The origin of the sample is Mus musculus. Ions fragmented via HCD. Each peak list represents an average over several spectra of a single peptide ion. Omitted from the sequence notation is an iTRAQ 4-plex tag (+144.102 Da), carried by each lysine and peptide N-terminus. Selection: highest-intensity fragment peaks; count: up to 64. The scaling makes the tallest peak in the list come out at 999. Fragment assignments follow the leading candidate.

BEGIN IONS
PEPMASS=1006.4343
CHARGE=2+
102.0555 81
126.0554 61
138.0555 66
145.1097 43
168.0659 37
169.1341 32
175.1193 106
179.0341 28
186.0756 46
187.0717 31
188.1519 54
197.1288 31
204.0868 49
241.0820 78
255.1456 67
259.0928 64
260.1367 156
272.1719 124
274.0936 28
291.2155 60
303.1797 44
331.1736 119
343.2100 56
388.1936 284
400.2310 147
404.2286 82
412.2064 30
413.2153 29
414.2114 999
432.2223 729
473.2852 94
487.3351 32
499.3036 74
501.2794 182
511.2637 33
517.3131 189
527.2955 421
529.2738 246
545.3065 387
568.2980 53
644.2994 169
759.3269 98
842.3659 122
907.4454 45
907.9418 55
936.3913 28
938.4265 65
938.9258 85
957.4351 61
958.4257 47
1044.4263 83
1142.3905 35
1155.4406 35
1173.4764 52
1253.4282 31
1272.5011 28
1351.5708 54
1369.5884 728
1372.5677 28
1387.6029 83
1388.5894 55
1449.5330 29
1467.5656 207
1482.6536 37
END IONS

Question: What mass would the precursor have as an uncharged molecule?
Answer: The calculation (m/z − 1.00728) × 2 returns 2010.854 Da.

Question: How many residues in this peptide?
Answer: Residue count: 17.

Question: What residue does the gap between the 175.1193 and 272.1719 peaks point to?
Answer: The gap is 97.0526, which matches proline (P), residue mass 97.0528.

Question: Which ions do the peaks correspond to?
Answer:
immonium E	102.0555
intact tag	145.1097
int PV-28	169.1341
y(1)	175.1193
int EG	187.0717
int PV	197.1288
y(2)-17	255.1456
b(1)	260.1367
y(2)	272.1719
a(2)	303.1797
b(2)	331.1736
y(3)	343.2100
y(4)	400.2310
a(3)	404.2286
b(3)-18	414.2114
b(3)	432.2223
y(5)-18	511.2637
a(4)	517.3131
b(4)-18	527.2955
y(5)	529.2738
b(4)	545.3065
y(6)	644.2994
y(7)	759.3269
y(8)-98	842.3659
y(10)-98	1044.4263
y(11)-98	1173.4764
y(11)-18	1253.4282
y(13)-98	1369.5884
y(13)	1467.5656

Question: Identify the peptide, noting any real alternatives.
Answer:
1. DATIPVESDT[Phospho]DDEGAPR - good

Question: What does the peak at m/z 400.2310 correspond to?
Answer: The peak at m/z 400.2310 is assigned to y(4), which represents the last 4 residues (GAPR), charge 1+.

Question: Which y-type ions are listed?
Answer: y1, y2, y3, y4, y5, y6, y7 and y13.

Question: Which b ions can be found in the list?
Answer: b1, b2, b3 and b4.